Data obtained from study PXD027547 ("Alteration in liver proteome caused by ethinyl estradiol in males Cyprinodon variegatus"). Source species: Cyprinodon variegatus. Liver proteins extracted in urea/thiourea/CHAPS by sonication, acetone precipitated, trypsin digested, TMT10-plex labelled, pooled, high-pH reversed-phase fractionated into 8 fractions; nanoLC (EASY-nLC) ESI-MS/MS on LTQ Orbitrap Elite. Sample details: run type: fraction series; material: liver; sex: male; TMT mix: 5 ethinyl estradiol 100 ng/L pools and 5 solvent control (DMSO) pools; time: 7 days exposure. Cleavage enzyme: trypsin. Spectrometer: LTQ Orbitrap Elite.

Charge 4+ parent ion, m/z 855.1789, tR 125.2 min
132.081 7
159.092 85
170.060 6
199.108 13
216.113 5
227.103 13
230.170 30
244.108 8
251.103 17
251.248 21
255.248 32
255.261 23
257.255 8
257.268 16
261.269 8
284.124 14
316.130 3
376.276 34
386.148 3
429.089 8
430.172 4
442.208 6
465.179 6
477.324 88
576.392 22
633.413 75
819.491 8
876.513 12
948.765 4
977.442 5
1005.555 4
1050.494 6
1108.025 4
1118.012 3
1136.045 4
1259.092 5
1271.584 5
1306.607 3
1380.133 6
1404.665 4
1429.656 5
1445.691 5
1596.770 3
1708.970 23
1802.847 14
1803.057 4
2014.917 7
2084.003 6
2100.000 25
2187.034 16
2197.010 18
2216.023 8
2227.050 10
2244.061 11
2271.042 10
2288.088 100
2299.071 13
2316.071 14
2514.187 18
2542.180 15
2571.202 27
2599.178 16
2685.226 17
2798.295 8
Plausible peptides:
1. DYWENIRPASGRPQC(cam)PSLSTPEGWGVTK(tmt), fairly confident
Elemental formula: C148[13C]4H230N41[15N]O46S
Calculated mass: 3416.6775 Da
Matched intensity: 68%
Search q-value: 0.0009
Order not shown by the fragments: D1-W3, E4-R7, P8-R12, P13-S17, L18-S19
Labelled peaks: 2288.088 is a20, 477.324 is y2, 159.092 is imm. W, 633.413 is y4, 376.276 is y1, 230.170 is tag ion, 2571.202 is a23, 576.392 is y3, 2197.010 is b19-H2O, 2514.187 is a22, 251.103 is a2, 2599.178 is b23, 2542.180 is b22, 284.124 is int(PEG), 2316.071 is b20, 199.108 is int(TP), 227.103 is int(PE), 2299.071 is b20-NH3, 876.513 is y6, 244.108 is int(GW), 819.491 is y5, 2014.917 is b17, 465.179 is b3, 977.442 is b7, 216.113 is int(GW-CO), 1445.691 is b12, 1271.584 is b22²⁺, 430.172 is int(WEN), 1005.555 is y7, 1108.025 is b19²⁺, 316.130 is int(WE), 386.148 is int(PQC(cam))